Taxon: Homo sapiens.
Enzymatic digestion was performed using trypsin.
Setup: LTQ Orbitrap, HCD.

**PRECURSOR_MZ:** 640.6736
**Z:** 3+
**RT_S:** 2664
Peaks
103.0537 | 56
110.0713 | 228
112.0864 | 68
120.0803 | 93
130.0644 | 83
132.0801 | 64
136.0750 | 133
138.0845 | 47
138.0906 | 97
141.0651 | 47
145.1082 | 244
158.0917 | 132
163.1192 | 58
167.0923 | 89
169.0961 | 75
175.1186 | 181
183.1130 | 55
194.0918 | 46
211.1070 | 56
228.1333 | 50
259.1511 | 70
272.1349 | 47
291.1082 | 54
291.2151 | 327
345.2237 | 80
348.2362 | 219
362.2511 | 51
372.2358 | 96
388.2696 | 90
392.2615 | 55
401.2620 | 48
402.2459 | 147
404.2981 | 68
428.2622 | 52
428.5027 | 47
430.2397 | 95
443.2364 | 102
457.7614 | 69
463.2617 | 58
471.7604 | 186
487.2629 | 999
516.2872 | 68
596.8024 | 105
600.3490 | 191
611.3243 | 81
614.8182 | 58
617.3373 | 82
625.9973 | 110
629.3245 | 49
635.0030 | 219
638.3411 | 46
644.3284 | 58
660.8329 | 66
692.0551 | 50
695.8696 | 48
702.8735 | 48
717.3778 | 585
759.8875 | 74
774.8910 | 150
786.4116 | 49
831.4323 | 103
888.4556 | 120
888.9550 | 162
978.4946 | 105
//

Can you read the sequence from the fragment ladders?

The precursor m/z of 640.6736 at charge 3+ translates to a neutral mass of 1918.999 Da.

y series read C-terminus first; origin at water plus a proton (19.018):
y1 175.1186: +156.1008 = R
y3 402.2459: +227.1273 = a gap (could be A + R, or L/I + N, or Q + V, in either order)
y4 516.2872: +114.0413 = N
y5 617.3373: +101.0501 = T
y 978.4946: +361.1573 = an unassigned stretch
Going from the last y ion to the whole peptide (MH+): 941.51 = an unassigned stretch

b ladder from the N-terminus, baseline proton = 1.007:
b1 259.1511: +258.1438 = N with the terminal +144.10
b2 372.2358: +113.0847 = L/I
b3 487.2629: +115.0271 = D
b4 600.3490: +113.0861 = L/I
b5 786.4116: +186.0626 = E(+57.02)

Joining the ladders at b 786.4116 and y 978.4946: 156.11 = R

That gives [iTRAQ4plex]-NLDLE[Carbamidomethyl]R{361.1573}TN{227.1273}R; these steps do not settle the rest. Leu and Ile weigh the same, so both are written L.

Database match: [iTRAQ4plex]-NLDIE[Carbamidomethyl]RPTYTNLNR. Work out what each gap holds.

361.1573: PTY, 361.164 by calculation
227.1273: LN, 227.127 by calculation
The whole peptide comes to 1918.998 Da, against 1918.999 measured.

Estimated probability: 0.90
Fragment annotation:
mz,ion
487.2629,b3
717.3778,y11 2+
145.1082,tag ion
635.0030,parent-NH3 3+
600.3490,b4
471.7604,b6 2+
175.1186,y1
774.8910,y12 2+
402.2459,y3
136.0750,immonium Y
158.0917,y1-NH3
978.4946,y8
831.4323,y13 2+
372.2358,b2
617.3373,y5
759.8875,b11 2+
259.1511,b1
516.2872,y4
112.0864,immonium R-NH3
660.8329,y10 2+
228.1333,int(NL)
786.4116,b5
272.1349,y2-NH3